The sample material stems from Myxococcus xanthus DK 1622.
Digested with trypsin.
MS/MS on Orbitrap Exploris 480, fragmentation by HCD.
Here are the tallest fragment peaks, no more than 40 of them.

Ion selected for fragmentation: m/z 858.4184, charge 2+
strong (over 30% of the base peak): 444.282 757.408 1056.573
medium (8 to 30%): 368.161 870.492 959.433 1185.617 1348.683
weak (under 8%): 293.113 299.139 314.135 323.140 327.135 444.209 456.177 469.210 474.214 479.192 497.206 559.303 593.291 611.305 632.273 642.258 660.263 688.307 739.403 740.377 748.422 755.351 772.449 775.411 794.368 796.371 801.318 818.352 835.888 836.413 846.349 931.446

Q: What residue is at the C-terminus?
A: Lysine (K)

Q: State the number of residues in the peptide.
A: 14 residues.

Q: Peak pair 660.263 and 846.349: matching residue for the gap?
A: The residue mass of tryptophan (W) is 186.079, which matches the gap of 186.086.

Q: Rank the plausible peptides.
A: GFYYEWLPTDPSIK, 99%

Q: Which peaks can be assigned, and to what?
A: internal YE 293.113; internal YY-CO 299.139; internal PTD 314.135; internal YY 327.135; b3 368.161; y4 444.282; internal YYE 456.177; internal YEW 479.192; y5 559.303; internal PTDPSI 611.305; a5 632.273; b5-H2O 642.258; b5 660.263; y7-H2O 739.403; y7-NH3 740.377; y7 757.408; a6 818.352; b6 846.349; y8 870.492; b7 959.433; y9 1056.573; y10 1185.617; y11 1348.683

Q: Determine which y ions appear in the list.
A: y4, y5, y7, y8, y9, y10 and y11.

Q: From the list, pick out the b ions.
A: b3, b5, b6 and b7.

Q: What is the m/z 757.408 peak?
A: At m/z 757.408: y7, corresponding to the last 7 residues (PTDPSIK), charge 1+.

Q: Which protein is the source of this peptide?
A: prolyl oligopeptidase (pep, Q1DAS8), residues 181 to 194.